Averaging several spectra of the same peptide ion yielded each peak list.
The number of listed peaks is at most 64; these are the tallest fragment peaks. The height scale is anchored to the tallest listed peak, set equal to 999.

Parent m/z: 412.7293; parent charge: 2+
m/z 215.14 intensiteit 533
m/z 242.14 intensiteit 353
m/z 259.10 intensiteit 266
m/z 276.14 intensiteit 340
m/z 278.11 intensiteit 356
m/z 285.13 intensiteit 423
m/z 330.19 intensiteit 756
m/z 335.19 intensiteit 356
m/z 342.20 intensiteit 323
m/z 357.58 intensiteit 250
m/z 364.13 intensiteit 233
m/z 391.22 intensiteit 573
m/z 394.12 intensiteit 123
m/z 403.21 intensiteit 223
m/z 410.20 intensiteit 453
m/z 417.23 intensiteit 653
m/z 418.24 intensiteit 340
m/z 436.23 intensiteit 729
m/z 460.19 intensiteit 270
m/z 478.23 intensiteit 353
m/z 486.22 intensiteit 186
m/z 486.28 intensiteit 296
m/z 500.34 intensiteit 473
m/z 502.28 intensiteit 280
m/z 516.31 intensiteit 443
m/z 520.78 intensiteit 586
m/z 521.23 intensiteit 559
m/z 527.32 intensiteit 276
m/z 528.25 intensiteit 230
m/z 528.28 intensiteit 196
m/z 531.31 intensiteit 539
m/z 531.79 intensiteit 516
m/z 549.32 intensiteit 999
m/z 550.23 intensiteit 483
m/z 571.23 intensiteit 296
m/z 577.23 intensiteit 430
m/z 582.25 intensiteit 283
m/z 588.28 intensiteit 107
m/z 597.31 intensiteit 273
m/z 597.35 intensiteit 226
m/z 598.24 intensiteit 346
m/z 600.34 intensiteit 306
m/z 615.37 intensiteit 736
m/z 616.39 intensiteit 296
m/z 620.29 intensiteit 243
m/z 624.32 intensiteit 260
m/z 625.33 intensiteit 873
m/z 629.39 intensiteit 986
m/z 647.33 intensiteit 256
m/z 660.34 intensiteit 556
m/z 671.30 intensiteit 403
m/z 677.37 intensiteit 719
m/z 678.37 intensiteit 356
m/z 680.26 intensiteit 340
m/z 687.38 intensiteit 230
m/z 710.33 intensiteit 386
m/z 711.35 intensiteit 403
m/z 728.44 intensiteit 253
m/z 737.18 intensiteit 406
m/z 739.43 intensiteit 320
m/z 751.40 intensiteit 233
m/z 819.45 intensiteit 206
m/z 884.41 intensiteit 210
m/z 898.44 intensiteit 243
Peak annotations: 335.19 (y3 +TSK) | 436.23 (y4 +T) | 549.32 (y5 +L) | 677.37 (y6 +Q) | 276.14 (b2 +FQ) | 531.31 (y5-H2O) | 330.19 (y6-H2O²⁺) | 259.10 (b2-NH3) | 660.34 (b6-H2O) | 403.21 (int LTTS) | 678.37 (y6 iso1)
Top candidate: FQLTTSK
Match confidence: 99%
Modifications: none | Molecular formula: C37H61N9O12 | Explained intensity: 23% | Backbone bonds with an ion: 4 of 6

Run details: Sample from Zea mays. Fragmentation used: CID.